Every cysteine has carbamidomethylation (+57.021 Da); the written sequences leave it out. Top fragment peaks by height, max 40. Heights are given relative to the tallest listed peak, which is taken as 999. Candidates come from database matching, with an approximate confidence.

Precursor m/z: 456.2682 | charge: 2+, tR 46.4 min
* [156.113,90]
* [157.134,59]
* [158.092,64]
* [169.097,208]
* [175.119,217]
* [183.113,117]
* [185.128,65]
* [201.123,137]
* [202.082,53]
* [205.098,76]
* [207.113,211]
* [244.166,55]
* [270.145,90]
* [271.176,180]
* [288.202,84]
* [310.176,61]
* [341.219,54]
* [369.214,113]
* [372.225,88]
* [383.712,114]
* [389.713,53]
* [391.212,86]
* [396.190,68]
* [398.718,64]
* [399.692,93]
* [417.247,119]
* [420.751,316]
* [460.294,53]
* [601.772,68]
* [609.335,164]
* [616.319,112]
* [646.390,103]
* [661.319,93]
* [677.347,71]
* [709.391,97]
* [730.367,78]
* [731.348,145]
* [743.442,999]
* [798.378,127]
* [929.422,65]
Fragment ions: 157.134 internal IA-CO | 158.092 y1-NH3 | 169.097 b2 | 175.119 y1 | 185.128 internal IA | 271.176 y5-H2O(2+) | 372.225 y7(2+) | 420.751 y8(2+) | 646.390 y6 | 743.442 y7
Best hit: APPSVIATR
Est. probability: 99%
Modifications: none; Calculated monoisotopic mass: 910.5236 Da; Error: -1.9 ppm; Matched intensity: 45%; Bonds covered: 4 of 8; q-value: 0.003; Protein's organism: Aquifex aeolicus; Termini: one end was not made by the enzyme; Order not shown by the fragments: S4-T8

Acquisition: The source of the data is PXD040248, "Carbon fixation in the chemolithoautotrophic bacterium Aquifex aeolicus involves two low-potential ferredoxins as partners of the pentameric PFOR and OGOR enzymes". Sample: Aquifex aeolicus. Recorded for this sample: strain: VF5; material: cells; medium: SME mineral medium with thiosulfate under H2/CO2; time: late exponential phase; extract: total protein extract (5% SDS), S-Trap digestion. The protease used was trypsin. Instrument = Q Exactive; fragmentation = HCD.